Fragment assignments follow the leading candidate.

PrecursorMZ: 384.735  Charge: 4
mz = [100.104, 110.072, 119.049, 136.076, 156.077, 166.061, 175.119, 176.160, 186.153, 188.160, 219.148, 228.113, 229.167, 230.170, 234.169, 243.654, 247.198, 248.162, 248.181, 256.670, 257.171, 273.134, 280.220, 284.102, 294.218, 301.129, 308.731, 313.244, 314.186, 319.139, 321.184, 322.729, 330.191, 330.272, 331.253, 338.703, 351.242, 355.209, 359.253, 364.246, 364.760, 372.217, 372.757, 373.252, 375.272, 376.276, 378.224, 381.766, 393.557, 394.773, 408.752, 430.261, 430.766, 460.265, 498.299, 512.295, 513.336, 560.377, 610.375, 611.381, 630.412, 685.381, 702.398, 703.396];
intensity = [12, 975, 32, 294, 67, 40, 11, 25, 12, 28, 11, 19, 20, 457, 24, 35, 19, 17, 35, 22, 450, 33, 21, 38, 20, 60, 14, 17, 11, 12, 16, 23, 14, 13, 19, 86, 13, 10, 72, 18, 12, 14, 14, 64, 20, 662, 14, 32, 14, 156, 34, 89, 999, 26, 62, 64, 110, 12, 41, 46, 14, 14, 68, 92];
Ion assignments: 376.276 y(1) +K(+229.16), 513.336 y(2) +H, 257.171 y(2)²⁺, 338.703 y(3)²⁺ +Y, 294.218 b(1)²⁺ +(+229.16)-K(+229.16), 322.729 b(2)²⁺ +G, 373.252 b(3)²⁺ +T, 430.766 b(4)²⁺ +D, 512.295 b(5)²⁺ +Y, 359.253 y(1)-NH3, 330.191 y(3)-NH3²⁺, 364.246 b(3)-H2O²⁺, 273.134 internal YH-CO, 301.129 internal YH, 110.072 H immonium, 136.076 Y immonium, 230.170 whole tag
Plausible peptides: {"(+229.16)-K(+229.16)GTDYHK(+229.16)": "high"}
Modifications: a TMT 6/10/11-plex tag on the N-terminus, a TMT 6/10/11-plex tag on K1 and a TMT 6/10/11-plex tag on K7
Molecular formula: C61[13C]12H117N14[15N]3O18
Bonds covered: 6 of 6
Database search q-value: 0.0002
Protein: Complement factor B (CFB, A0A8C0RS56)
Residues: 516-522
Observed mass: 1534.911 Da
Order not shown by the fragments: none

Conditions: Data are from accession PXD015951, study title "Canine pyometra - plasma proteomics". Species sampled: Canis lupus familiaris. Proteolytic enzyme: trypsin. Instrument | Q Exactive Plus.